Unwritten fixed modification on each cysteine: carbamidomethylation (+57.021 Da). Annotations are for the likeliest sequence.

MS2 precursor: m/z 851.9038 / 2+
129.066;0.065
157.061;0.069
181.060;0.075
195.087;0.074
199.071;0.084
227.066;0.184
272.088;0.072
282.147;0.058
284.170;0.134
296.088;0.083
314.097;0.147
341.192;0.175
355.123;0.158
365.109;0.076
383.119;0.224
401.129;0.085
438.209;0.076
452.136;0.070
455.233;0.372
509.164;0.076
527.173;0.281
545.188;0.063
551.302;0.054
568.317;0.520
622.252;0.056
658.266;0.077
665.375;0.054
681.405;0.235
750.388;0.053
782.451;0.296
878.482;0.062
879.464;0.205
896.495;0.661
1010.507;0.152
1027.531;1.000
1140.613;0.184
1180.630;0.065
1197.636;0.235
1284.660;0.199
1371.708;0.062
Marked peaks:
ion	m/z
internal GH	195.087
b2-H2O	227.066
y2	284.170
b3-H2O	314.097
y3	341.192
b4-H2O	401.129
y4-NH3	438.209
y4	455.233
b6-H2O	545.188
y5	568.317
b7-H2O	658.266
y6	681.405
y7	782.451
y8-H2O	878.482
y8-NH3	879.464
y8	896.495
y9-NH3	1010.507
y9	1027.531
y10	1140.613
y11	1197.636
y12	1284.660
y13	1371.708
ID: EDSSSGLMNTLLNGHK
Confidence: very high, 99%
Alternative assignments: none found
Chemical formula: C69H115N21O27S
Matched intensity: 76%
Precursor neutral mass: 1701.793 Da

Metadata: The sample comes from Homo sapiens. Proteins were cut into peptides with trypsin. Peptides were fragmented with HCD.